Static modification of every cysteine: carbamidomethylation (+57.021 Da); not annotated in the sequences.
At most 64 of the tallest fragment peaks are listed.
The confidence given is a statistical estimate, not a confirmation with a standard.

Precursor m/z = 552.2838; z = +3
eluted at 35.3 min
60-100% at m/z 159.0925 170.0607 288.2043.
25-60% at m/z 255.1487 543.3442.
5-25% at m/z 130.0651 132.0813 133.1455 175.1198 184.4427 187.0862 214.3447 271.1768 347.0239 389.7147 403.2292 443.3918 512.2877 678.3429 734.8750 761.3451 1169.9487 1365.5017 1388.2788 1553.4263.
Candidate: WINRQPVENDDLR
Confidence in the match: 99%
Modified residues: none; Backbone bonds with an ion: 6 of 12; From protein: Putative K(+)-stimulated pyrophosphate-energized sodium pump (hppA, A0AA87NN75); Location: 30-42; Stretches of unproven order: N3-V7, E8-D10
Labelled peaks:
159.0925,imm. W
175.1198,y1
271.1768,y2-NH3
288.2043,y2
403.2292,y3
678.3429,y11++
734.8750,y12++
761.3451,y6

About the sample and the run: The sample: material: cell pellet. enzyme=trypsin. Instrument for these spectra: Q Exactive.